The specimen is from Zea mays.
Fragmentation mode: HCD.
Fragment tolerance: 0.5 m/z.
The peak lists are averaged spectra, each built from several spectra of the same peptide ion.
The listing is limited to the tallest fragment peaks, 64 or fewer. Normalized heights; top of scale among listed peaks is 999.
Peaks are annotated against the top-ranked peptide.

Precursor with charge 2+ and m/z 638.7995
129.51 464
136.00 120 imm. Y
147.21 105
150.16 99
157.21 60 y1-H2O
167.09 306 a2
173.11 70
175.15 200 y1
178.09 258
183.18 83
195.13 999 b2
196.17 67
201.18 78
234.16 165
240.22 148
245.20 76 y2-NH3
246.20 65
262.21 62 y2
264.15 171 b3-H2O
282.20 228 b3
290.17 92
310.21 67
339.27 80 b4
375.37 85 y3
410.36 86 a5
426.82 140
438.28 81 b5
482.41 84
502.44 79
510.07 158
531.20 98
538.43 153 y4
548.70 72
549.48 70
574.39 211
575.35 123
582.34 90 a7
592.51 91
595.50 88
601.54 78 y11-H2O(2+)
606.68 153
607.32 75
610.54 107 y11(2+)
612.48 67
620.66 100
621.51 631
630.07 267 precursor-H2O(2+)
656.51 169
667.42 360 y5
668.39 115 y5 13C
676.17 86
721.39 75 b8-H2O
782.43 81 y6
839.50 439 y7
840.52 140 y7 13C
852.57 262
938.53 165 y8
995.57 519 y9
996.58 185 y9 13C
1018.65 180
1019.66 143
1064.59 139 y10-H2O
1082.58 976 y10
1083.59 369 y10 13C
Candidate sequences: {"GHSGVGDEYISR": "99%"}
Modified residues: none | Intensity explained: 58% | Bond coverage: 11 of 11 | Order not fixed by the main ion series: none